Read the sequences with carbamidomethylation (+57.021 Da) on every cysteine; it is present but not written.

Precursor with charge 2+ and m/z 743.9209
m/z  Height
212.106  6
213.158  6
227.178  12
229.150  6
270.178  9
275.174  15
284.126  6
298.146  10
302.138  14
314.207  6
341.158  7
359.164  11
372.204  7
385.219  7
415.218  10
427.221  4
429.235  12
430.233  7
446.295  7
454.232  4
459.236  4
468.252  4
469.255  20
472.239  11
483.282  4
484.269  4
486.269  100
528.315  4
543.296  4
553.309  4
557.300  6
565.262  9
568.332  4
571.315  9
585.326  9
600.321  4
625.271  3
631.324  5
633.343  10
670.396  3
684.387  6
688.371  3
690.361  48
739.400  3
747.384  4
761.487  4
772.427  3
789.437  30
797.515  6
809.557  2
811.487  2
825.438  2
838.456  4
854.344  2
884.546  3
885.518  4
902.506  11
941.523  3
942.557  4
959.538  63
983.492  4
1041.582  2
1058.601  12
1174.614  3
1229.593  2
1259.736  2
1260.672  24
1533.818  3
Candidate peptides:
#1 LISDVGLVGFPNAGK (prob. 99%)
Modified residues: none
Molecular formula: C68H111N17O20
Theoretical neutral mass: 1485.8191 Da
Mass error: +5.5 ppm
Matched intensity: 61%
Cleavages seen: 10 of 14
Residues the ladder does not order: P11-N12, A13-K15
Matched peaks: 275.174 [y(3)], 486.269 [y(5)], 633.343 [y(6)], 690.361 [y(7)], 789.437 [y(8)], 902.506 [y(9)], 959.538 [y(10)], 1058.601 [y(11)], 1260.672 [y(13)], 227.178 [b(2)], 314.207 [b(3)], 429.235 [b(4)], 528.315 [b(5)], 585.326 [b(6)], 1041.582 [y(11)-NH3], 212.106 [int PN], 284.126 [int SDV-H2O], 302.138 [int SDV], 415.218 [int ISDV]

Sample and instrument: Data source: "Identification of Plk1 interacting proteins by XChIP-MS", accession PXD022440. The sample was obtained from Xenopus laevis. The sample: material: chromatin immunoprecipitate from sperm nuclei replicated in egg extract; extract: formaldehyde cross-linked chromatin immunoprecipitation, in-gel tryptic digest. Digested with trypsin. Data acquired on TripleTOF 4600.